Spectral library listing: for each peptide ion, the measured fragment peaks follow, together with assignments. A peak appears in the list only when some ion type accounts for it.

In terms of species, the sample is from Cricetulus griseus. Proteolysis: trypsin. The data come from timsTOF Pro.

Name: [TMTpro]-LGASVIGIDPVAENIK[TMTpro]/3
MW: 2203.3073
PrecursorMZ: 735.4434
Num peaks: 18
418.303 17 b1
451.319 60 y1
518.363 8 a3
546.357 15 b3
564.402 30 y2
605.394 10 a4
615.375 33 b4-H2O
633.388 77 b4
678.446 51 y3
714.440 19 b5-H2O
732.456 100 b5
789.474 8 y4-H2O
807.487 18 y4
845.542 42 b6
878.528 42 y5
902.562 52 b7
1074.654 9 y7
1130.676 16 b9
Certainty: 99%

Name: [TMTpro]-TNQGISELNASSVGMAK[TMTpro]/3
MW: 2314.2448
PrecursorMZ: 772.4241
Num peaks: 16
451.319 20 y1
522.357 51 y2
648.361 39 b3
653.402 21 y3
705.382 91 b4
710.418 100 y4
809.485 17 y5
818.468 72 b5
887.488 18 b6-H2O
896.518 8 y6
905.499 19 b6
983.548 9 y7
1016.534 21 b7-H2O
1034.544 42 b7
1147.616 7 b8
1332.704 63 b10
Certainty: 99%